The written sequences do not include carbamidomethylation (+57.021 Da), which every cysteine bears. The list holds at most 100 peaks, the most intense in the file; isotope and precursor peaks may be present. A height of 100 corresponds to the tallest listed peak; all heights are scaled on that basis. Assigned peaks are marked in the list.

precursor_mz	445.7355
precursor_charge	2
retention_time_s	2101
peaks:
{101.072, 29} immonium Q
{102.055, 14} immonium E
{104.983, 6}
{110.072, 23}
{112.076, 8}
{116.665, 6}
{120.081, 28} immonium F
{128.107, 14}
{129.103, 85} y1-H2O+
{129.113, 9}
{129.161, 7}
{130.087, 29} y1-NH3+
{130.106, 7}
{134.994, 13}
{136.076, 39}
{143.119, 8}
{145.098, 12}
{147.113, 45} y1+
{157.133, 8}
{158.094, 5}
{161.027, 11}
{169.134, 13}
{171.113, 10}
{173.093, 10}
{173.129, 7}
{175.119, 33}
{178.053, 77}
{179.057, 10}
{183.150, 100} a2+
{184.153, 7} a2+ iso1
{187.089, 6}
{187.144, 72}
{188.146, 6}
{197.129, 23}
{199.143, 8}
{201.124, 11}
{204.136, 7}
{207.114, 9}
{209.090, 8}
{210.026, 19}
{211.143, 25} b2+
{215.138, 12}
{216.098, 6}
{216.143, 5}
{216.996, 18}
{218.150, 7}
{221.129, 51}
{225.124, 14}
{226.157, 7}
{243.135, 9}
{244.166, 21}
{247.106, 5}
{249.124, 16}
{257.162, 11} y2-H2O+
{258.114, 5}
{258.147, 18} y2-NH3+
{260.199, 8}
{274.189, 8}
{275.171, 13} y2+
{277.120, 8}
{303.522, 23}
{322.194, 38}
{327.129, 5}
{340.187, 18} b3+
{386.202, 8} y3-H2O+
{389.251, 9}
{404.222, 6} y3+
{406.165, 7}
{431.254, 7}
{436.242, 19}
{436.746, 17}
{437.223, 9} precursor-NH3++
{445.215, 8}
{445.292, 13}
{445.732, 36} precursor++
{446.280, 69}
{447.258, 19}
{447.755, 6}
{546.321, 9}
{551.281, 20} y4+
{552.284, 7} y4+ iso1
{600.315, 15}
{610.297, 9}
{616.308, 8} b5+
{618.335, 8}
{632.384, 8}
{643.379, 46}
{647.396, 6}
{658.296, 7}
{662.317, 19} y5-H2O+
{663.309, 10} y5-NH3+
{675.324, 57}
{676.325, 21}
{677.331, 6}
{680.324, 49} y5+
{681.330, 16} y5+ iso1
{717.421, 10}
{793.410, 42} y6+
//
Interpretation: PIEFEQK, confident
PTMs: none
Elemental formula: C41H63N9O13
Calculated mass: 889.4545 Da
Error: +2.1 ppm
Source protein: Efflux RND transporter periplasmic adaptor subunit (KB449_16190, A0ABT6TI65)
Measured neutral mass: 889.456 Da
Peptide ends: one end was not made by the enzyme

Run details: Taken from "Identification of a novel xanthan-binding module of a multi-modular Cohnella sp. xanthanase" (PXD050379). The biological material was derived from Cohnella sp. Recorded for this sample: strain: 56 VKM B-36720; genome: JAZDQE000000000; material: culture supernatant (secretome); extract: in-gel tryptic digest. The proteins had been digested by trypsin. Instrument = Q Exactive HF; fragmentation = HCD.